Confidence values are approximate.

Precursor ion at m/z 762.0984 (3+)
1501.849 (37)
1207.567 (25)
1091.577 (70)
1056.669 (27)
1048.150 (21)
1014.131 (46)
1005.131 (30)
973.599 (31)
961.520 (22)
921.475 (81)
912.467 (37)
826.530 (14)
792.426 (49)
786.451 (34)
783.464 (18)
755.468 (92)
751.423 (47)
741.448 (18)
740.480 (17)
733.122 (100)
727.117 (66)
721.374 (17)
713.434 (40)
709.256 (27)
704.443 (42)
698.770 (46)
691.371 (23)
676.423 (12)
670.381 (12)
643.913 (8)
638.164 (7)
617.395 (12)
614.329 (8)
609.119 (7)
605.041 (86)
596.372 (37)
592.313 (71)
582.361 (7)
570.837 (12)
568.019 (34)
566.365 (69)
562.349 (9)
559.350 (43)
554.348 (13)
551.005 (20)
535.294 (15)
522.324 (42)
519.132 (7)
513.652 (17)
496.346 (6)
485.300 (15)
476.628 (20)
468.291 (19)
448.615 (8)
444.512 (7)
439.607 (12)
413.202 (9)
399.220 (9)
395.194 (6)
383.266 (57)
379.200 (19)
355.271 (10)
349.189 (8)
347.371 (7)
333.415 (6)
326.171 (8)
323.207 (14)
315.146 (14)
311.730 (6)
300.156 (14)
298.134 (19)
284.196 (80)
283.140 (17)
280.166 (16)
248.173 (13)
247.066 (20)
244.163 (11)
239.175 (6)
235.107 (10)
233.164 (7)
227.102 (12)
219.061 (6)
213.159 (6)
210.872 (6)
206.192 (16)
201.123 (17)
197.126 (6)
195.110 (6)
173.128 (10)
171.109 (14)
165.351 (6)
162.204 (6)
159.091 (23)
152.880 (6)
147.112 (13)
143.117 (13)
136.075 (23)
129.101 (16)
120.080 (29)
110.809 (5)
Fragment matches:
755.47	a8+
921.48	y9+
284.20	b3+
592.31	y6+
1091.58	y11+
383.27	b4+
792.43	y8+
751.42	y15++
1501.85	y15+
691.37	y7+
379.20	y3+
783.46	b8+
129.10	y1-H2O+
535.29	y5+
300.16	int(IDA)
143.12	a2+
147.11	y1+
355.27	a4+
496.35	b5+
Ranking:
  GLIVIDATPLSLGIETVGGVMTK (almost certain, 99%)
Chemical formula: C102H178N24O32S; Theoretical neutral mass: 2283.2760 Da; Explained intensity: 31%; Backbone bonds with an ion: 12 of 22; Residues whose order the peaks leave open: G1-I3, D6-T8, P9-L12, G13-I14, G19-V20, M21-T22

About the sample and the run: Protease: trypsin. Source instrument: LTQ Orbitrap Elite.